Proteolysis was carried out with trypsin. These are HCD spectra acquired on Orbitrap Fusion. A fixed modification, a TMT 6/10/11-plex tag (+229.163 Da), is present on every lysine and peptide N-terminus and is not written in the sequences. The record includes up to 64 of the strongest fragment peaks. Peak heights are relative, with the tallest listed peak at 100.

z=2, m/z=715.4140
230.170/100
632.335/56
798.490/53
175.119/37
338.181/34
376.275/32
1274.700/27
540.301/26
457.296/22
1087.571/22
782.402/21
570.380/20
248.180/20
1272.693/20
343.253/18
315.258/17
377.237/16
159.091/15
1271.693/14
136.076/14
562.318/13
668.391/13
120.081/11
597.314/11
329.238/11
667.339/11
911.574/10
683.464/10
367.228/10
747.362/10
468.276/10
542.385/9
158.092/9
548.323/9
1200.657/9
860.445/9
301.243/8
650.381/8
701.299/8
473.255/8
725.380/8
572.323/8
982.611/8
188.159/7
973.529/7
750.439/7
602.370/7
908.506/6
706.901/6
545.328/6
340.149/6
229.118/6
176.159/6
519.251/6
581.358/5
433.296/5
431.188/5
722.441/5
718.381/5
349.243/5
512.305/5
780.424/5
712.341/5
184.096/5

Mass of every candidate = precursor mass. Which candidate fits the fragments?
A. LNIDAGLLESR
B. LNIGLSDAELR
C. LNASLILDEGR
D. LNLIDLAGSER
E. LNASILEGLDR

D, namely LNLIDLAGSER.

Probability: 99%
Interpreted peaks: 158.092 (y1-NH3), 175.119 (y1), 230.170 (intact tag), 315.258 (a1), 343.253 (b1), 431.188 (y4-NH3), 457.296 (b2), 519.251 (y5), 542.385 (a3), 570.380 (b3), 632.335 (y6), 683.464 (b4), 706.901 (precursor-NH3 2+), 747.362 (y7), 798.490 (b5), 860.445 (y8), 911.574 (b6), 973.529 (y9), 982.611 (b7), 1087.571 (y10)